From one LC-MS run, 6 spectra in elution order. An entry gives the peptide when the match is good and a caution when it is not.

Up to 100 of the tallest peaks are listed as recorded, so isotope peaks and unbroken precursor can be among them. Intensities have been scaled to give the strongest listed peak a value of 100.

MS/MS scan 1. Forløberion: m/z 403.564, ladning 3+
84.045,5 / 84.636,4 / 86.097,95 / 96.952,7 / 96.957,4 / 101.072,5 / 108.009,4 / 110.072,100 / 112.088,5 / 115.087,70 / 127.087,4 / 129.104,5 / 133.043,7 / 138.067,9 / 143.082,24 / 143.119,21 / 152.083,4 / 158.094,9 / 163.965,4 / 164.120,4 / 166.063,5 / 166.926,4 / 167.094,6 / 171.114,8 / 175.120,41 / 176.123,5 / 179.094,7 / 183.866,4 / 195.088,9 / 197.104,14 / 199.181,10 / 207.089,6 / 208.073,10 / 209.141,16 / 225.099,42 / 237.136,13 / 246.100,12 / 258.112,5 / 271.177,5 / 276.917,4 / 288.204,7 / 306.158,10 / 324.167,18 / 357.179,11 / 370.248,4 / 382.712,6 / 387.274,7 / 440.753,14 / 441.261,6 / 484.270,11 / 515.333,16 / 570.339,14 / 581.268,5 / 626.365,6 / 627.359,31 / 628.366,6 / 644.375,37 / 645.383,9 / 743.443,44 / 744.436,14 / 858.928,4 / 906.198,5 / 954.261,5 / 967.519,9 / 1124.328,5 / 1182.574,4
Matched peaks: imm. Q-NH3 = 84.045, imm. L/I = 86.097, imm. Q = 101.072, imm. H = 110.072, imm. R-NH3 = 112.088, a2 = 115.087, b2 = 143.082, int. AV-CO = 143.119, y1-NH3 = 158.094, int. AV = 171.114, y1 = 175.120, y1 isotope = 176.123, int. SH-CO = 197.104, int. SH-H2O = 207.089, int. HV-CO = 209.141, int. SH = 225.099, int. HV = 237.136, y2-NH3 = 271.177, y2 = 288.204, int. VSH-H2O = 306.158, int. VSH = 324.167, int. VQ[Deamidated]Q = 357.179, y3-NH3 = 370.248, y3 = 387.274, y7^2 = 440.753, y8^2 = 484.270, y4 = 515.333, y5 = 644.375, y5 isotope = 645.383, y6 = 743.443
Sequence: AAVSHVQ[Deamidated]QVLR, confident, 98%
Modified residues: deamidation on Q7
Calculated monoisotopic mass: 1207.6673 Da
Explained intensity: 73%
Cleavages seen: 9 of 10
Order not shown by the fragments: none

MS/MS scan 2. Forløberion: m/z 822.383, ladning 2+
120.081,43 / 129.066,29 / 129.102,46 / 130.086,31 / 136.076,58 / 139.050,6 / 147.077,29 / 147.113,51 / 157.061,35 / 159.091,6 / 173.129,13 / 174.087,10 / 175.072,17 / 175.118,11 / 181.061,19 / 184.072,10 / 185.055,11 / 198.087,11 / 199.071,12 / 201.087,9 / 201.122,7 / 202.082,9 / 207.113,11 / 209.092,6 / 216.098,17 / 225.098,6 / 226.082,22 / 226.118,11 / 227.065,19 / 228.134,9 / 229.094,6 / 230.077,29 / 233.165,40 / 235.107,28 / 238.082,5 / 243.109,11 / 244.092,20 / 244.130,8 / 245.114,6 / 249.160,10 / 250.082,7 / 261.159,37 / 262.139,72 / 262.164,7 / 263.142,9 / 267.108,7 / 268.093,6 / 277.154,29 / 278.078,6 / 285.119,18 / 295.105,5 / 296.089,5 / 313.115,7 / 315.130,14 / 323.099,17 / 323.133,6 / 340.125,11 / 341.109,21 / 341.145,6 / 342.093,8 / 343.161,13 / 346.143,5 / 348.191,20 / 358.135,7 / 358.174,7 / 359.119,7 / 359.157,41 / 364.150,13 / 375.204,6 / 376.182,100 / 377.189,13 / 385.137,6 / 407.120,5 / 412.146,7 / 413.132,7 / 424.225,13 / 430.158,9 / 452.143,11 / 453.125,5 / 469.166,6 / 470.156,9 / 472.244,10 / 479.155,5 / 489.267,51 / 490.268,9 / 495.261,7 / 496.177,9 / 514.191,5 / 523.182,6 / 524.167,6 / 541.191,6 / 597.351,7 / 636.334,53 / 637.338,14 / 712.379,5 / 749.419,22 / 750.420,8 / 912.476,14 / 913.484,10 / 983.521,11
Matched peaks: imm. F = 120.081, y1-H2O = 129.102, y1-NH3 = 130.086, imm. Y = 136.076, a2 = 147.077, y1 = 147.113, b2-H2O = 157.061, b2 = 175.072, int. SQ-H2O = 198.087, int. EA = 201.087, int. N[Deamidated]N-CO = 202.082, int. AY-CO = 207.113, int. SQ = 216.098, int. IN = 228.134, int. N[Deamidated]N = 230.077, int. LF-CO = 233.165, int. AY = 235.107, int. QN[Deamidated] = 244.092, y2-H2O = 244.130, y2-NH3 = 245.114, int. YL-CO = 249.160, int. LF = 261.159, y2 = 262.139, int. LF isotope = 262.164, y2 isotope = 263.142, int. YL = 277.154, b3-H2O = 285.119, int. NEA = 315.130, int. N[Deamidated]NE-H2O = 341.109, int. IND = 343.161, int. AYL = 348.191, int. QN[Deamidated]N = 358.135, y3-H2O = 358.174, int. N[Deamidated]NE = 359.119, y3-NH3 = 359.157, int. EAY = 364.150, int. FIN = 375.204, y3 = 376.182, y3 isotope = 377.189, int. YLF = 424.225, int. N[Deamidated]NEA = 430.158, y4-NH3 = 472.244, y4 = 489.267, y4 isotope = 490.268, int. AYLF = 495.261, b5-H2O = 514.191, y5 = 636.334, y5 isotope = 637.338, y6 = 749.419, y6 isotope = 750.420, y7 = 912.476, y7 isotope = 913.484, y8 = 983.521
Sequence: SSQN[Deamidated]NEAYLFINDK, possible, 60%; else SSQNN[Deamidated]EAYLFINDK, unlikely, 35%

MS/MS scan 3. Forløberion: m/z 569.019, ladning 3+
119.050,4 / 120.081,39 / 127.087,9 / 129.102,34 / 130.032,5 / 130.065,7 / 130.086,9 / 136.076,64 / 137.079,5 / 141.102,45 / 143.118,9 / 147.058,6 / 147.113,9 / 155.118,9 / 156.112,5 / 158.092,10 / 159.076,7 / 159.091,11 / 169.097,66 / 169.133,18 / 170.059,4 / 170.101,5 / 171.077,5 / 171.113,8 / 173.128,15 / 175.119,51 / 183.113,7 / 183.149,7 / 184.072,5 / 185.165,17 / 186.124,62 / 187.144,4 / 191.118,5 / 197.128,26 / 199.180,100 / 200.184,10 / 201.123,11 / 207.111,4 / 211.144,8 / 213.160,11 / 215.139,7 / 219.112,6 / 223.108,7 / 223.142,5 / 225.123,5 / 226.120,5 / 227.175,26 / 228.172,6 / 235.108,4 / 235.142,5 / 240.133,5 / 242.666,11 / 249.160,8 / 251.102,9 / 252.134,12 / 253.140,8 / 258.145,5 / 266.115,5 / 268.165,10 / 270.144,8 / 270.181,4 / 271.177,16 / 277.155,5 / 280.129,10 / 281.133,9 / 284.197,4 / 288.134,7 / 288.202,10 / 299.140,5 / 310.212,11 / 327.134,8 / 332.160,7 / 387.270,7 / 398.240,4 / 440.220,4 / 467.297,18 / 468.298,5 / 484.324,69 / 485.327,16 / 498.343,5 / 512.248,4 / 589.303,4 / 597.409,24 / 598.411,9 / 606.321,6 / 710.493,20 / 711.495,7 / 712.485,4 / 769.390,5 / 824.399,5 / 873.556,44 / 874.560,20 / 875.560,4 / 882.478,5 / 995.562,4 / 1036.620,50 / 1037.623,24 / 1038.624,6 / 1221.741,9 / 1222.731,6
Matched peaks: imm. Y = 136.076, imm. Y isotope = 137.079, y1-NH3 = 158.092, int. TG = 159.076, int. PV-CO = 169.133, y1 = 175.119, int. LP-CO = 183.149, int. VI-CO = 185.165, int. IT-CO = 187.144, int. PV = 197.128, a2 = 199.180, a2 isotope = 200.184, int. LP = 211.144, int. VI = 213.160, int. IT = 215.139, b2 = 227.175, int. TGV-H2O = 240.133, y4^2 = 242.666, int. YI-CO = 249.160, int. TGV = 258.145, y2-NH3 = 271.177, int. YI = 277.155, y2 = 288.202, int. YY-CO = 299.140, b3-H2O = 310.212, int. YY = 327.134, y3 = 387.270, int. YYI = 440.220, y4-NH3 = 467.297, y4-NH3 isotope = 468.298, y4 = 484.324, y4 isotope = 485.327, int. K[Carbamidomethyl]YY = 512.248, y5 = 597.409, y5 isotope = 598.411, y6 = 710.493, y6 isotope = 711.495, y7 = 873.556, y7 isotope = 874.560, y7 2nd isotope = 875.560, b8 = 995.562, y8 = 1036.620, y8 isotope = 1037.623, y8 2nd isotope = 1038.624
Sequence: LITGVK[Carbamidomethyl]YYILPVIR, likely, 75%; else something else, unlikely, 25%

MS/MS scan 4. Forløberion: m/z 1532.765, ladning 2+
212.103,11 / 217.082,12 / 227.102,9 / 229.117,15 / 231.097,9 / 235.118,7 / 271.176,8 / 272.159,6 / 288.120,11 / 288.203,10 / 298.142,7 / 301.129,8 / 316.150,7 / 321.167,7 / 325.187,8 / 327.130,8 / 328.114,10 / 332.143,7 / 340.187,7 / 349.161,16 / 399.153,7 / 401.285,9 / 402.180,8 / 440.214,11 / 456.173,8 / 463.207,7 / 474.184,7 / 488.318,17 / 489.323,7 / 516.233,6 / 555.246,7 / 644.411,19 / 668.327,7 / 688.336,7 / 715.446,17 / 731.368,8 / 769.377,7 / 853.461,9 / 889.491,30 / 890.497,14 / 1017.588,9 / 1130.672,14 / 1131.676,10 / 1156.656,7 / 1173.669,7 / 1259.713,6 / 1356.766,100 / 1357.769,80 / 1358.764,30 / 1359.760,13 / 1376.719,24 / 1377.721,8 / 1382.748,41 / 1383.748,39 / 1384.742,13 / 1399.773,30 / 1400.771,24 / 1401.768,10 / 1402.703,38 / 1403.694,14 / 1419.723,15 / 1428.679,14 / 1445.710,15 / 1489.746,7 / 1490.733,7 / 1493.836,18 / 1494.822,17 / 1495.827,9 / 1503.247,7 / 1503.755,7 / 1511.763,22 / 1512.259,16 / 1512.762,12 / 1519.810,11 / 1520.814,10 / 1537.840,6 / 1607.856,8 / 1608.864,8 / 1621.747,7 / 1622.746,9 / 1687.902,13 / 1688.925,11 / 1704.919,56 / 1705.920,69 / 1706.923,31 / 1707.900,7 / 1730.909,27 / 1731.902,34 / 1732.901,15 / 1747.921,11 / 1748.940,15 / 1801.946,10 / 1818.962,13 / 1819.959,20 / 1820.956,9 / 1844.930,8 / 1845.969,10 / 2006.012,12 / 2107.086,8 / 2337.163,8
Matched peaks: b2 = 229.117, y2-NH3 = 271.176, int. GLT = 272.159, int. SEA = 288.120, y2 = 288.203, b3-H2O = 298.142, b3 = 316.150, int. TET = 332.143, int. PEL = 340.187, int. PNH = 349.161, y3 = 401.285, int. TWN = 402.180, int. NPNH = 463.207, y4 = 488.318, y4 isotope = 489.323, b5 = 516.233, b6-H2O = 555.246, y6 = 644.411, b7-H2O = 668.327, int. PNHPEL = 688.336, y7 = 715.446, b8-H2O = 769.377, y10-NH3 = 1156.656, y10 = 1173.669, y12-NH3 = 1382.748, y12-NH3 isotope = 1383.748, y12-NH3 2nd isotope = 1384.742, y12 = 1399.773, y12 isotope = 1400.771, y12 2nd isotope = 1401.768, b26^2 = 1445.710, y13-NH3 = 1519.810, y13-NH3 isotope = 1520.814, y15-NH3 = 1730.909, y15-NH3 isotope = 1731.902, y15-NH3 2nd isotope = 1732.901, y15 = 1747.921, y16-NH3 = 1844.930
Sequence: VESEAGLTETWNPNHPELK[Carbamidomethyl]C[Carbamidomethyl]AGVSLIR, likely, 70%; else something else, unlikely, 30%

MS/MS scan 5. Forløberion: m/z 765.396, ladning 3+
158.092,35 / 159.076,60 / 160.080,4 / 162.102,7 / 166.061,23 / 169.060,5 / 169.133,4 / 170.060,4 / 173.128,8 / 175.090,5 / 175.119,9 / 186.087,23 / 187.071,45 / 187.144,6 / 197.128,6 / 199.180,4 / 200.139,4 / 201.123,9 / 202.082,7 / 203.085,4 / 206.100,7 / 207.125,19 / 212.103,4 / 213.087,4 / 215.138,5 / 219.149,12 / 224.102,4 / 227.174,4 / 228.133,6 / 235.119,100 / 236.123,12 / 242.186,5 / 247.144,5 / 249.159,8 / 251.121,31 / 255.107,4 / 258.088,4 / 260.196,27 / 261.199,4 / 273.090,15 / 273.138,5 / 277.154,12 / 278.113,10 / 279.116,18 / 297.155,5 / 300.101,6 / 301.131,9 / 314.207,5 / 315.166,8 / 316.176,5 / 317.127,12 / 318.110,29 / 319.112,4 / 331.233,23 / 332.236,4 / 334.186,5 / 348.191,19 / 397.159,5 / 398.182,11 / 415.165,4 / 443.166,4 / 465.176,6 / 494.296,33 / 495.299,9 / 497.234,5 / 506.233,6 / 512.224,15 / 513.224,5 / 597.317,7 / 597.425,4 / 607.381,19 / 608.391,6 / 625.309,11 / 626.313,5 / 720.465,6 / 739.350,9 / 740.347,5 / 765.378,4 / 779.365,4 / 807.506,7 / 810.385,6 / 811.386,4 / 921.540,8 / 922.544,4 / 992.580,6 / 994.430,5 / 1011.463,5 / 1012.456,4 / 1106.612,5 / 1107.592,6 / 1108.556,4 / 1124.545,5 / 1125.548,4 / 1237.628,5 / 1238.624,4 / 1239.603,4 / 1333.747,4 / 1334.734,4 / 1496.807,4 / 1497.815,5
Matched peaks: a2 = 159.076, a2 isotope = 160.080, b2-H2O = 169.060, b2 = 187.071, y2-H2O = 242.186, y2 = 260.196, y2 isotope = 261.199, int. NSI-H2O = 297.155, b3-H2O = 300.101, y3-NH3 = 314.207, int. NSI = 315.166, b3 = 318.110, b3 isotope = 319.112, y3 = 331.233, y3 isotope = 332.236, int. VPH = 334.186, int. IYA = 348.191, int. PHY = 398.182, b4 = 465.176, y4 = 494.296, y4 isotope = 495.299, int. PHYN = 512.224, int. PHYN isotope = 513.224, y5 = 607.381, int. PHYNL = 625.309, int. PHYNL isotope = 626.313, y6 = 720.465, int. PHYNLN = 739.350, int. PHYNLN isotope = 740.347, y8 = 921.540, y8 isotope = 922.544, y9 = 992.580, y10 = 1106.612, y12 = 1333.747, y13 = 1496.807, y13 isotope = 1497.815
Sequence: N[Deamidated]AMFVPHYNLNANSIIYALK, possible, 40%; else N[Deamidated]AMFVPHYNLNANSILYALK, possible, 40%; else NAMFVPHYNLNANSIIYALK with an M+1 precursor, unlikely, 10%; else NAMFVPHYN[Deamidated]LNANSIIYALK, unlikely, 5%

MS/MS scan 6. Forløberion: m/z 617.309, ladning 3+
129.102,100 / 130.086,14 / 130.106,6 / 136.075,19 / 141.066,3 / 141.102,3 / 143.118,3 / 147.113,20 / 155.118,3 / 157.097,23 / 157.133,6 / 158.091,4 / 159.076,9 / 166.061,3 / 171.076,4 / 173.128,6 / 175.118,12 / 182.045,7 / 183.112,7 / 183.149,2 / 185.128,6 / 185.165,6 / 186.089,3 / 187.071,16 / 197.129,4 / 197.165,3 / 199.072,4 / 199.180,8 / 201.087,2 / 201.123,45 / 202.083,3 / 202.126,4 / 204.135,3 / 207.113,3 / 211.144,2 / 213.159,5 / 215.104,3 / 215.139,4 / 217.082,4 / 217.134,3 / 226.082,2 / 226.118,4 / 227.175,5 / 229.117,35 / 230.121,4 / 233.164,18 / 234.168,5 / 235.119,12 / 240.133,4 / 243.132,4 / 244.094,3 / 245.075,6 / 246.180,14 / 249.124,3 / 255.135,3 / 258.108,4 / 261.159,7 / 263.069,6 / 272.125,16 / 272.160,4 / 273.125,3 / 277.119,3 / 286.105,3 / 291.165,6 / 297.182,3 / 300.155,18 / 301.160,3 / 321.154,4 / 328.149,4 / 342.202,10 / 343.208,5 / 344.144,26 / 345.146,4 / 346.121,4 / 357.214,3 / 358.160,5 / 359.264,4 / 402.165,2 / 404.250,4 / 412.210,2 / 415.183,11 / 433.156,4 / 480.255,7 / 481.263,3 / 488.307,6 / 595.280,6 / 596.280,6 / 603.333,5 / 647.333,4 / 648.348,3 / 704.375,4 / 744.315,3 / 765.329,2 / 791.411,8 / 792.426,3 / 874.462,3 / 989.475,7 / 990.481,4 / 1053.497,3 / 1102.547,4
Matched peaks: no assignments
Sequence: not identified

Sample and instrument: Protease used: trypsin. Note that fragmentation was by HCD.